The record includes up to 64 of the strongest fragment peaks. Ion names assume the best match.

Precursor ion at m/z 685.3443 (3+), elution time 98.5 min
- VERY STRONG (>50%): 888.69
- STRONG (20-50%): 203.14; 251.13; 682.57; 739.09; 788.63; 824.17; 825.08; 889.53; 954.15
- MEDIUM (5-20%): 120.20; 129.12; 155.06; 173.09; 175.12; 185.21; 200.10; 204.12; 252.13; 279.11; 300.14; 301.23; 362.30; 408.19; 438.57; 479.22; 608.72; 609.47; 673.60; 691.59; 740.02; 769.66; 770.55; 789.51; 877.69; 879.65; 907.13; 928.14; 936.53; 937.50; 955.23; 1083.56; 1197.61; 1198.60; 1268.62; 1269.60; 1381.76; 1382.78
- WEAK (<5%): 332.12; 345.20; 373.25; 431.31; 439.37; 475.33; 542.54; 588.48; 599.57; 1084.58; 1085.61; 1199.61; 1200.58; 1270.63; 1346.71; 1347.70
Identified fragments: 175.12 y1 | 608.72 y10++ | 682.57 y11++ | 739.09 y12++ | 788.63 y13++ | 824.17 y14++ | 888.69 y15++ | 954.15 y16++ | 279.11 b2 | 408.19 b3 | 479.22 b4 | 691.59 b6 | 1346.71 y11-NH3 | 879.65 y15-H2O++ | 251.13 a2 | 120.20 imm. F | 1347.70 y11-NH3 isotope
ID: FMEAVIFSLYNYASSRR
Reliability: 0.99
Modified residues: none | Chemical formula: C94H140N24O26S | Calculated mass: 2053.0091 Da | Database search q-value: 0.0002 | Protein match: Ras GTPase-activating-like protein IQGAP3 (IQGAP3, Q86VI3) | Organism: Homo sapiens | Order taken from the database: S8-R16

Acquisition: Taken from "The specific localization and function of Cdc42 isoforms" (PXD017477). The sample derives from Homo sapiens. The sample: strain: HEK; material: cell lysate; extract: GFP-Trap immunoprecipitation, on-bead trypsin/LysC digest; time: 2 days after transfection. The proteins were cleaved with trypsin. Spectra were acquired by HCD fragmentation; the instrument was Orbitrap Fusion. Fragment m/z values are accurate only to about 0.5.